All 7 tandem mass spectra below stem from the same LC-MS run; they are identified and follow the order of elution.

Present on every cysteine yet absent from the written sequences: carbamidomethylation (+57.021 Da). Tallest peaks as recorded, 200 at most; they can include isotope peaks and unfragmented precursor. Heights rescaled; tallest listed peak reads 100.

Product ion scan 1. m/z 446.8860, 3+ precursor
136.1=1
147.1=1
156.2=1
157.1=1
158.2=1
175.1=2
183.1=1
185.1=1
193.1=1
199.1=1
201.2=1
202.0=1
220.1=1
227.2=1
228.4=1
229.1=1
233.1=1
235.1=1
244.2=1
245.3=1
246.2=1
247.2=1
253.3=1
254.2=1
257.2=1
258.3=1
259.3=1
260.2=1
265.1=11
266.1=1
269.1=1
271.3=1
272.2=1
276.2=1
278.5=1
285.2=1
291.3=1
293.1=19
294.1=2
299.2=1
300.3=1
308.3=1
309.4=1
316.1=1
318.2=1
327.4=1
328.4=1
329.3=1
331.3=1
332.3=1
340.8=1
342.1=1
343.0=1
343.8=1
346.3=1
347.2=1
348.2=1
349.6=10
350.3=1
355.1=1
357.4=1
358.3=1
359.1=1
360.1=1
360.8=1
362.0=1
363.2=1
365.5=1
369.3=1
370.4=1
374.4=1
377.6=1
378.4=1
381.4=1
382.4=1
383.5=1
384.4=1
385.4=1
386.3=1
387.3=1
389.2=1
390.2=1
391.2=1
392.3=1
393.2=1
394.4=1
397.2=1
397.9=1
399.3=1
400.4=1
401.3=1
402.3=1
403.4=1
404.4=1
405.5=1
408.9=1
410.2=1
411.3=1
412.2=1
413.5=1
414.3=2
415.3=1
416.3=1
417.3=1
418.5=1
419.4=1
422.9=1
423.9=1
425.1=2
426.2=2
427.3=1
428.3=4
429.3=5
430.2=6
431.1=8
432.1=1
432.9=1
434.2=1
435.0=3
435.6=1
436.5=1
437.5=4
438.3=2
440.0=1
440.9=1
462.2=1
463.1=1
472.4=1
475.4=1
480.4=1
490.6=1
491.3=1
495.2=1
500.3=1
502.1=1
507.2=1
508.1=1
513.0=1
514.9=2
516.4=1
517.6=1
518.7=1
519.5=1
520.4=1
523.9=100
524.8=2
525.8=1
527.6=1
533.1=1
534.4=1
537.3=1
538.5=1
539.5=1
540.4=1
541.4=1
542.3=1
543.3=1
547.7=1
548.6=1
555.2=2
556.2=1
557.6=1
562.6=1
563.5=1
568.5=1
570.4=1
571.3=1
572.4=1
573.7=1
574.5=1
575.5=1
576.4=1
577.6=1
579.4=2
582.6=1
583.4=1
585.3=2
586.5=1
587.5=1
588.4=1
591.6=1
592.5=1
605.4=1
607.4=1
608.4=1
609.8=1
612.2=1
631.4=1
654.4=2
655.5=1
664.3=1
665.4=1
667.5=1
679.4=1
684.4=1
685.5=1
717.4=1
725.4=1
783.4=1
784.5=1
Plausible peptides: {"YEPTYEPQRR": "fairly confident"}
Fragment assignments:
m/z 265.1: a2
m/z 293.1: b2
m/z 349.6: y8³⁺
m/z 425.1: y6²⁺
m/z 523.9: y8²⁺

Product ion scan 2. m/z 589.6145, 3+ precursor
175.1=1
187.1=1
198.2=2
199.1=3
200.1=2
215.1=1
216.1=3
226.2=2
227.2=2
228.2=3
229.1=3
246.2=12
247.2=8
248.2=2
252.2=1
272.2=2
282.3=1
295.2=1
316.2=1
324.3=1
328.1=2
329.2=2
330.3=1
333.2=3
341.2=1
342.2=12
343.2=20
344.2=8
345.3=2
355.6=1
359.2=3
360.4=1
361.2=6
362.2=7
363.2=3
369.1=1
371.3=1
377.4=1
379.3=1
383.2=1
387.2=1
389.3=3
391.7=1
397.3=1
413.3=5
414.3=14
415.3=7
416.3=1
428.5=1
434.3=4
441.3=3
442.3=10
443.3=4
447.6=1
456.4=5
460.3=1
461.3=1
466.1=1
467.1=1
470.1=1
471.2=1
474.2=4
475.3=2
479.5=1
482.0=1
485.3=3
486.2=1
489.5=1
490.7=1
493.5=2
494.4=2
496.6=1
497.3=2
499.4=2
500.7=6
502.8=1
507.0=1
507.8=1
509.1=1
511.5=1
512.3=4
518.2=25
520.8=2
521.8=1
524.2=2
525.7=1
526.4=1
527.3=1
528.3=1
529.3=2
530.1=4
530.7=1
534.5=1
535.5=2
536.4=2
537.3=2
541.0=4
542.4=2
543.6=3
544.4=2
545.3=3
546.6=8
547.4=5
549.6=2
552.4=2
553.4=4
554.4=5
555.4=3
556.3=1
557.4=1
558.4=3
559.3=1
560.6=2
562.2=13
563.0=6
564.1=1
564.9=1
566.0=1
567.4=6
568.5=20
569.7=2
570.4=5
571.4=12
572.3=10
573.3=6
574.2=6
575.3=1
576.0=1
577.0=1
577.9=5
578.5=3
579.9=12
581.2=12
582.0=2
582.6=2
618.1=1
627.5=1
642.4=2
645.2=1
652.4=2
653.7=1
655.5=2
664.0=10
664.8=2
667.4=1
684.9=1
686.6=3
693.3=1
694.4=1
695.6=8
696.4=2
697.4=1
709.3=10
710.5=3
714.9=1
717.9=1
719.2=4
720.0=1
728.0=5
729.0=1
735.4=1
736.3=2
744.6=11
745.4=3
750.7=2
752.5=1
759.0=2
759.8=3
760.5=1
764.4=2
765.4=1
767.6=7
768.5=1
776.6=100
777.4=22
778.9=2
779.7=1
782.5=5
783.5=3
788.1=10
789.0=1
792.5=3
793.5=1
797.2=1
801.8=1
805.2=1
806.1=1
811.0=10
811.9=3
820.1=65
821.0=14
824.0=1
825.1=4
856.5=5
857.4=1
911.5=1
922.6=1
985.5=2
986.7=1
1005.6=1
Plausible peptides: {"KSPQFGHEM[Oxidation]GAFTSAR": "confident"}
Fragment assignments:
m/z 216.1: b2
m/z 246.2: y2
m/z 333.2: y3
m/z 434.3: y4
m/z 441.3: b4
m/z 518.2: y14³⁺
m/z 562.2: y10²⁺
m/z 571.4: b5-NH3
m/z 664.0: y12²⁺
m/z 709.3: y7
m/z 710.5: y7 iso1
m/z 776.6: y14²⁺
m/z 788.1: b15-H2O²⁺
m/z 811.0: y15-H2O²⁺
m/z 820.1: y15²⁺
m/z 856.5: y8
m/z 857.4: y8 iso1

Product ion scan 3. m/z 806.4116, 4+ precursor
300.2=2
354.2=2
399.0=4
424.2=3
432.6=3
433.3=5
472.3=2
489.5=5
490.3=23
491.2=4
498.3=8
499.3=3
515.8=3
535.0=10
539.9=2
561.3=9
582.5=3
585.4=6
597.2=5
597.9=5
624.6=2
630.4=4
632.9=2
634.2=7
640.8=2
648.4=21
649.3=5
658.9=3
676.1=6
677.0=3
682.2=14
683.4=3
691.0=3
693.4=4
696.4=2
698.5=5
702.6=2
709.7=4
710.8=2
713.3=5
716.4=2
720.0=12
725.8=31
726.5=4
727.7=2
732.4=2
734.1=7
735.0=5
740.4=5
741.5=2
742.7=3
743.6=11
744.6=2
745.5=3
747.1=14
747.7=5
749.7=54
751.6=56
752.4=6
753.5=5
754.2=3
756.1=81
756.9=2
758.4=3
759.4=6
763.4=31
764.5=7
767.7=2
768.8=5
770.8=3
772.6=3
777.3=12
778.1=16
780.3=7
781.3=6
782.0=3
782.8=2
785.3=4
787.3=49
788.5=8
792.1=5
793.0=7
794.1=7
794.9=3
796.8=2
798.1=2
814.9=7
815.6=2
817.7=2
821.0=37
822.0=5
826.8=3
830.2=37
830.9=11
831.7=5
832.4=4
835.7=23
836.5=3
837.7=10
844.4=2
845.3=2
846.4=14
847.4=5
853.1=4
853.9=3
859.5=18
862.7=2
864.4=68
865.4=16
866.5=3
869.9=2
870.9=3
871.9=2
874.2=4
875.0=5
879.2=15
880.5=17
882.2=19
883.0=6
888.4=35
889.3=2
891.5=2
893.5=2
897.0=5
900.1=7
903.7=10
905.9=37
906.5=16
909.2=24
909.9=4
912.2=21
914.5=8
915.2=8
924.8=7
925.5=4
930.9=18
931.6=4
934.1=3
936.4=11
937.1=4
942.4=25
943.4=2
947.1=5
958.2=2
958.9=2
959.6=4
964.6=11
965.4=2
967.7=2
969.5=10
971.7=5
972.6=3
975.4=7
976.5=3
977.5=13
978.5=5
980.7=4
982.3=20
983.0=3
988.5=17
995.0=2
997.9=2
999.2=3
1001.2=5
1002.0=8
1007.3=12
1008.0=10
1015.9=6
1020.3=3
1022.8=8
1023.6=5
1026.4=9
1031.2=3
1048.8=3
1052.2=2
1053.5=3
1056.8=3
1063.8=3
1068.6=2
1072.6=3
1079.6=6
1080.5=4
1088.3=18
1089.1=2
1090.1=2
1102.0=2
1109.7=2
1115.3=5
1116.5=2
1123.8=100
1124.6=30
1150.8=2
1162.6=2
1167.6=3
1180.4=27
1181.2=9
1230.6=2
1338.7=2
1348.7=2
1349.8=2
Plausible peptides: {"SDPVVSKPGLVNSDASPNKPNAAITDSAGTAGGK": "confident"}
Fragment assignments:
m/z 300.2: b3
m/z 433.3: y5
m/z 490.3: y6
m/z 491.2: y6 iso1
m/z 498.3: b5
m/z 499.3: b5 iso1
m/z 561.3: y7
m/z 585.4: b6
m/z 648.4: y8
m/z 649.3: y8 iso1
m/z 713.3: b7
m/z 725.8: b22³⁺
m/z 749.7: b23³⁺
m/z 763.4: y9
m/z 764.5: y9 iso1
m/z 787.3: y17²⁺ or b24³⁺
m/z 821.0: b25³⁺
m/z 835.7: y18²⁺
m/z 837.7: y27³⁺
m/z 846.4: y10-H2O
m/z 859.5: b26³⁺
m/z 864.4: y10
m/z 865.4: y10 iso1
m/z 879.2: y19²⁺
m/z 880.5: y28³⁺
m/z 888.4: b27³⁺
m/z 942.4: y30³⁺
m/z 964.6: b30³⁺
m/z 977.5: y11
m/z 978.5: y11 iso1
m/z 988.5: b31³⁺
m/z 1026.4: b33³⁺
m/z 1079.6: b11
m/z 1080.5: b11 iso1
m/z 1088.3: b22²⁺
m/z 1123.8: b23²⁺
m/z 1180.4: b24²⁺

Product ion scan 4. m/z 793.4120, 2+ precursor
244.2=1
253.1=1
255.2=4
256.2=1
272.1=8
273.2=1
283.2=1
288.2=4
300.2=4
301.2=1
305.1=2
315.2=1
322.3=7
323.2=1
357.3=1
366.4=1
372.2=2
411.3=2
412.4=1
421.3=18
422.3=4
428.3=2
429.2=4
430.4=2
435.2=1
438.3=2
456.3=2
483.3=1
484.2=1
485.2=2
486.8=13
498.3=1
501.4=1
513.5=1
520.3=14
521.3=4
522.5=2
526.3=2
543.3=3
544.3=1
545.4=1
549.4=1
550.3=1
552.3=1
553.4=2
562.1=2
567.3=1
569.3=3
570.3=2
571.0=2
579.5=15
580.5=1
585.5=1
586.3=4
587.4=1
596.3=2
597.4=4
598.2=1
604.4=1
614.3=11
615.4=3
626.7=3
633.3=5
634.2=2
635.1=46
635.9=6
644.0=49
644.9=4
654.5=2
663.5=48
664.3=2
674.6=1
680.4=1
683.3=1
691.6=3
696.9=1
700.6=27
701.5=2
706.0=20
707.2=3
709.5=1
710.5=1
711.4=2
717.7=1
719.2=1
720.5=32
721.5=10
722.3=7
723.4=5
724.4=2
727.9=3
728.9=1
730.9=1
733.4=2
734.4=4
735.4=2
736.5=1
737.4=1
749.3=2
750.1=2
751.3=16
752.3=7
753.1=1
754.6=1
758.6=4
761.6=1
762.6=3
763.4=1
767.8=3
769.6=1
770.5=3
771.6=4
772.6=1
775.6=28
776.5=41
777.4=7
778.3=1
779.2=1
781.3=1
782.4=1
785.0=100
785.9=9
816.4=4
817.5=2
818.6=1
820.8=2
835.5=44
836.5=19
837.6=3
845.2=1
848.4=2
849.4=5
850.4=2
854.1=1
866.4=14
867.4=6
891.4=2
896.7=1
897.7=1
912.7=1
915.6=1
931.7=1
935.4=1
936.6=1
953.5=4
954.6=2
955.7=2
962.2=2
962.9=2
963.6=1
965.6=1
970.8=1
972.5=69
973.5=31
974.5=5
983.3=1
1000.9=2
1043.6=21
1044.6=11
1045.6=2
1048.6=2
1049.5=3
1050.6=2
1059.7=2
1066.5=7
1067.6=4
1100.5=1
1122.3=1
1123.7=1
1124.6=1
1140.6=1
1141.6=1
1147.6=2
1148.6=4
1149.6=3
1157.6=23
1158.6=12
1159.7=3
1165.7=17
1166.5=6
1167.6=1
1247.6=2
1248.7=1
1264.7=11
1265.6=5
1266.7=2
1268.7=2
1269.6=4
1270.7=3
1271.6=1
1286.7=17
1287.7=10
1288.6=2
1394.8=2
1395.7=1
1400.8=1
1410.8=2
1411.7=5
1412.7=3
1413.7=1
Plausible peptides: {"WLENAHDSLVVFR": "confident"}
Fragment assignments:
m/z 272.1: a2
m/z 300.2: b2
m/z 322.3: y2
m/z 421.3: y3
m/z 422.3: y3 iso1
m/z 429.2: b3
m/z 430.4: b3 iso1
m/z 486.8: y8²⁺
m/z 520.3: y4
m/z 521.3: y4 iso1
m/z 526.3: b4-NH3
m/z 543.3: b4
m/z 544.3: b4 iso1
m/z 579.5: y10²⁺
m/z 586.3: a5
m/z 597.4: b5-NH3
m/z 598.2: b5-NH3 iso1
m/z 614.3: b5
m/z 633.3: y5
m/z 634.2: y5 iso1
m/z 644.0: y11²⁺
m/z 700.6: y12²⁺
m/z 720.5: y6
m/z 721.5: y6 iso1
m/z 734.4: b6-NH3
m/z 751.3: b6
m/z 752.3: b6 iso1
m/z 835.5: y7
m/z 836.5: y7 iso1
m/z 848.4: b7-H2O
m/z 849.4: b7-NH3
m/z 850.4: b7-NH3 iso1
m/z 866.4: b7
m/z 867.4: b7 iso1
m/z 953.5: b8
m/z 972.5: y8
m/z 973.5: y8 iso1
m/z 1043.6: y9
m/z 1044.6: y9 iso1
m/z 1048.6: b9-H2O
m/z 1049.5: b9-NH3
m/z 1050.6: b9-NH3 iso1
m/z 1066.5: b9
m/z 1067.6: b9 iso1
m/z 1148.6: b10-NH3
m/z 1149.6: b10-NH3 iso1
m/z 1157.6: y10
m/z 1158.6: y10 iso1
m/z 1165.7: b10
m/z 1166.5: b10 iso1
m/z 1247.6: b11-NH3
m/z 1248.7: b11-NH3 iso1
m/z 1264.7: b11
m/z 1265.6: b11 iso1
m/z 1269.6: y11-NH3
m/z 1270.7: y11-NH3 iso1
m/z 1286.7: y11
m/z 1287.7: y11 iso1
m/z 1411.7: b12
m/z 1412.7: b12 iso1

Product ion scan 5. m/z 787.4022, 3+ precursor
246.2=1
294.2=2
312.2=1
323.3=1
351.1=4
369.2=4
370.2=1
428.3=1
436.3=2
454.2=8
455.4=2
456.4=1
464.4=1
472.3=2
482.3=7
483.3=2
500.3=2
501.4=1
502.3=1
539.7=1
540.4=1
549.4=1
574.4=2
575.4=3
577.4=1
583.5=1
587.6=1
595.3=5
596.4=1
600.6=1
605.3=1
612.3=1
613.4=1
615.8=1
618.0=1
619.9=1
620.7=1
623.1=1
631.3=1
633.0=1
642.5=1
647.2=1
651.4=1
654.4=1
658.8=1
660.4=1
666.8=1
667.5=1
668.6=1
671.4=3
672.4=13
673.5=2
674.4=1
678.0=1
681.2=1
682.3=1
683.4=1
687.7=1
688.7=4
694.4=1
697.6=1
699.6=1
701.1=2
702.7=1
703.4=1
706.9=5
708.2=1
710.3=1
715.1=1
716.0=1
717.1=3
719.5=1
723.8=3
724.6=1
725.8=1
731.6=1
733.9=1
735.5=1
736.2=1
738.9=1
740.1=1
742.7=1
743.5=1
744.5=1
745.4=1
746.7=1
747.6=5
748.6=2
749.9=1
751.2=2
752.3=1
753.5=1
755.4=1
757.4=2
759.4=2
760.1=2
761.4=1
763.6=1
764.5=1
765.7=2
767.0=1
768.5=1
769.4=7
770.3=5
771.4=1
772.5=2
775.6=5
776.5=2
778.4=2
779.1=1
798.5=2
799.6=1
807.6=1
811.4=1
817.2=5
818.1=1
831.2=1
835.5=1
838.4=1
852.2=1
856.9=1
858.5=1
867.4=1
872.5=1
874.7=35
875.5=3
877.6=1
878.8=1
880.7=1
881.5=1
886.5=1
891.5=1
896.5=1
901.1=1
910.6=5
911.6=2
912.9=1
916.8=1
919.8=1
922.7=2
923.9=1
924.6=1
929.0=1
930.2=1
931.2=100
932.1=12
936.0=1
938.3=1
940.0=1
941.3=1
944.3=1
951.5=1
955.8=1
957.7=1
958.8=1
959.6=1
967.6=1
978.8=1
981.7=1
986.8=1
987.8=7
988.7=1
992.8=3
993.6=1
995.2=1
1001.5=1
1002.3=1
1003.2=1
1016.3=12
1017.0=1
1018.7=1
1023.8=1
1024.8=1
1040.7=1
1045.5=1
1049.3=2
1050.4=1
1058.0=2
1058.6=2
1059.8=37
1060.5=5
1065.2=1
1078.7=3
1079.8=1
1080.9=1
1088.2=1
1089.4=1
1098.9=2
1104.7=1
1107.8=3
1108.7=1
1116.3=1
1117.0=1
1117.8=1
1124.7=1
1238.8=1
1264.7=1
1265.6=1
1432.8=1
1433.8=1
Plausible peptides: {"ELSGIIDDAAHCPAYFQLLVK": "confident"}
Fragment assignments:
m/z 369.2: b4-H2O
m/z 370.2: b4-H2O iso1
m/z 454.2: y4-H2O
m/z 482.3: b5-H2O
m/z 483.3: b5-H2O iso1
m/z 595.3: b6-H2O
m/z 596.4: b6-H2O iso1
m/z 688.7: y11²⁺
m/z 706.9: y19³⁺
m/z 723.8: y12²⁺
m/z 747.6: y6
m/z 748.6: y6 iso1
m/z 759.4: y13²⁺
m/z 798.5: b15-H2O²⁺
m/z 817.2: y14²⁺
m/z 874.7: y15²⁺
m/z 910.6: y7
m/z 911.6: y7 iso1
m/z 931.2: y16²⁺
m/z 987.8: y17²⁺
m/z 1016.3: y18²⁺
m/z 1059.8: y19²⁺
m/z 1078.7: y9
m/z 1079.8: y9 iso1

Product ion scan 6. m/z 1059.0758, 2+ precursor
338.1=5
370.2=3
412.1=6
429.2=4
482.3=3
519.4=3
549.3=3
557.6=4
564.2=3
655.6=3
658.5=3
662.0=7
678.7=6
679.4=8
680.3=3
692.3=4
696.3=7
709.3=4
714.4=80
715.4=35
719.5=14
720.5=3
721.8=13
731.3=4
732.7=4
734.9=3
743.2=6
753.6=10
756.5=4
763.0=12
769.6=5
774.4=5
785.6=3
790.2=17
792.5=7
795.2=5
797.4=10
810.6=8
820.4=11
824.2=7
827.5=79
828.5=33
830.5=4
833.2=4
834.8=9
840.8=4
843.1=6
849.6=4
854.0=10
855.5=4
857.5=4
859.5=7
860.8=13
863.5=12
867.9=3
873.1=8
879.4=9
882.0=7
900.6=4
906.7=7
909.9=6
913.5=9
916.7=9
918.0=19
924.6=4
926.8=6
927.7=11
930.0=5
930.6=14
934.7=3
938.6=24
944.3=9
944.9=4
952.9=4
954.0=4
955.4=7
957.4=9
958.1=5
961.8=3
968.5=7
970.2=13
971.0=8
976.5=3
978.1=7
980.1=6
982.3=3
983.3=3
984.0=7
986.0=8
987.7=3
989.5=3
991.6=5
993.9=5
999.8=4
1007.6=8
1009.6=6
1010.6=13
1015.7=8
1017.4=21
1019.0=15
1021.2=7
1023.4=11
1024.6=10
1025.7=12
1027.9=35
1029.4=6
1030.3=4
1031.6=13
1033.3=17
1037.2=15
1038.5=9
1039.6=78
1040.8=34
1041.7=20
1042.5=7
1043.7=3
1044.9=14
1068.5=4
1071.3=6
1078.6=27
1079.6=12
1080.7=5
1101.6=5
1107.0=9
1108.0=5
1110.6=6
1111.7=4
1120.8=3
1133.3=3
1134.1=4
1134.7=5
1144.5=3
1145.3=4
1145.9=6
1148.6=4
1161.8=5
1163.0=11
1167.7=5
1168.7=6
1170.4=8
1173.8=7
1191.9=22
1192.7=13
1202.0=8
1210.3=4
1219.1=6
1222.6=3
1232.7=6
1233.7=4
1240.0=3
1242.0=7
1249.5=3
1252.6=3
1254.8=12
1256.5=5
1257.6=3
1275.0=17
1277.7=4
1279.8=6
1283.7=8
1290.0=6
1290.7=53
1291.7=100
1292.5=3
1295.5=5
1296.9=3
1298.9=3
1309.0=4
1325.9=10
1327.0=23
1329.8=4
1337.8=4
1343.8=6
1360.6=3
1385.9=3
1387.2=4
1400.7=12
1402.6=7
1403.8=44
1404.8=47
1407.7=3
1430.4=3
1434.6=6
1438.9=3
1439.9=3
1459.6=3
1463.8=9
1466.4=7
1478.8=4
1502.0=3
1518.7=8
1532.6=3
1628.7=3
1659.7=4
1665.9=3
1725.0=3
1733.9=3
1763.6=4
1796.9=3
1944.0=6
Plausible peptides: {"[Gln->pyro-Glu]-QTAQPLGIASGALVIPELAER": "fairly confident"}
Fragment assignments:
m/z 412.1: b4
m/z 679.4: b7
m/z 680.3: b7 iso1
m/z 696.3: y6-H2O
m/z 714.4: y6
m/z 715.4: y6 iso1
m/z 774.4: b8-H2O
m/z 792.5: b8
m/z 827.5: y7
m/z 828.5: y7 iso1
m/z 854.0: y17²⁺
m/z 863.5: b9
m/z 989.5: b11-H2O
m/z 1007.6: b11
m/z 1039.6: y9
m/z 1078.6: b12
m/z 1079.6: b12 iso1
m/z 1110.6: y10
m/z 1111.7: y10 iso1
m/z 1167.7: y11
m/z 1254.8: y12
m/z 1290.7: b14
m/z 1325.9: y13
m/z 1385.9: b15-H2O
m/z 1403.8: b15
m/z 1404.8: b15 iso1
m/z 1478.8: y15-NH3
m/z 1725.0: b18-H2O

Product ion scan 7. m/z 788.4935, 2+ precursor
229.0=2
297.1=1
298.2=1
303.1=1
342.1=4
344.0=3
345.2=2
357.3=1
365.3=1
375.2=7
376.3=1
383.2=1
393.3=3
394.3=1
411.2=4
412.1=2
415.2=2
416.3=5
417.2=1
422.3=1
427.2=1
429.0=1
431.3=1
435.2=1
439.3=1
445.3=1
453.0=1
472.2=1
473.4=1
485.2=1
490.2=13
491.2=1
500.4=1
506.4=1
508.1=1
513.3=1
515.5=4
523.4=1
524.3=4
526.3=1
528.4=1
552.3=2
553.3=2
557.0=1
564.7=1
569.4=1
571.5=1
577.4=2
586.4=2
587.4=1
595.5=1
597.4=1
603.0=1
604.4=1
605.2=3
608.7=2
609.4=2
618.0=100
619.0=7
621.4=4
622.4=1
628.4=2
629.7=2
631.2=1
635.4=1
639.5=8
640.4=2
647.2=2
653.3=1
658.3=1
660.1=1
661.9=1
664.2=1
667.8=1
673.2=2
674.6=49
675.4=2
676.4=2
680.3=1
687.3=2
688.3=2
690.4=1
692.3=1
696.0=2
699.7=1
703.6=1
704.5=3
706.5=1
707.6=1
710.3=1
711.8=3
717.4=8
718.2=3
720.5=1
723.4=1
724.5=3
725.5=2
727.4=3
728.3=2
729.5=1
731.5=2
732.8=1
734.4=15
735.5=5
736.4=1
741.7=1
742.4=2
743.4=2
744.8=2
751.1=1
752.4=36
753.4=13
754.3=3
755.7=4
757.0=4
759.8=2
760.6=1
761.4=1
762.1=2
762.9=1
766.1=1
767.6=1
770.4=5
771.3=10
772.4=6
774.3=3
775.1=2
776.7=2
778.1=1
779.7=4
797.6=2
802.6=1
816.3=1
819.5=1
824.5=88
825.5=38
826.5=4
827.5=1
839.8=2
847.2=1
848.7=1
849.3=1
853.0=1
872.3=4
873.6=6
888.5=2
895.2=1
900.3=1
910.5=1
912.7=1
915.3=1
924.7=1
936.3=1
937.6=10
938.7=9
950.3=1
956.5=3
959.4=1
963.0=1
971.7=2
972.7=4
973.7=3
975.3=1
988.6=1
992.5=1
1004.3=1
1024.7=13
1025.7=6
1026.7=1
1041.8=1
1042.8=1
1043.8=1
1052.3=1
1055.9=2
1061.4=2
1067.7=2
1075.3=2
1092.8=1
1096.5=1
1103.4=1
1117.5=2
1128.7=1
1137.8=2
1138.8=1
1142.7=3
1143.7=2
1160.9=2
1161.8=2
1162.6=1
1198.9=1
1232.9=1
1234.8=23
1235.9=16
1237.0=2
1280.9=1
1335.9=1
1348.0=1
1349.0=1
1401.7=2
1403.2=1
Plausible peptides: {"VELPLSIPVLVAGLR": "confident"}
Fragment assignments:
m/z 342.1: b3
m/z 345.2: y3
m/z 411.2: a4
m/z 416.3: y4
m/z 417.2: y4 iso1
m/z 515.5: y5
m/z 524.3: a5
m/z 552.3: b5
m/z 618.0: y12²⁺
m/z 621.4: b6-H2O
m/z 622.4: b6-H2O iso1
m/z 628.4: y6
m/z 639.5: b6
m/z 640.4: b6 iso1
m/z 674.6: y13²⁺
m/z 724.5: a7
m/z 727.4: y7
m/z 734.4: b7-H2O
m/z 735.5: b7-H2O iso1
m/z 752.4: b7
m/z 753.4: b7 iso1
m/z 824.5: y8
m/z 825.5: y8 iso1
m/z 937.6: y9
m/z 1024.7: y10
m/z 1025.7: y10 iso1
m/z 1142.7: b11-H2O
m/z 1143.7: b11-H2O iso1
m/z 1234.8: y12
m/z 1235.9: y12 iso1

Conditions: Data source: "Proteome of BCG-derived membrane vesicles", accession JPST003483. Sample from Mycobacterium tuberculosis variant bovis BCG. Experimental condition: strain: BCG; material: membrane vesicles; extract: SDS-PAGE in-gel tryptic digest. The proteins were cleaved with trypsin. MS instrument: LTQ Orbitrap Velos Pro. Fragment tolerance: 0.5 m/z.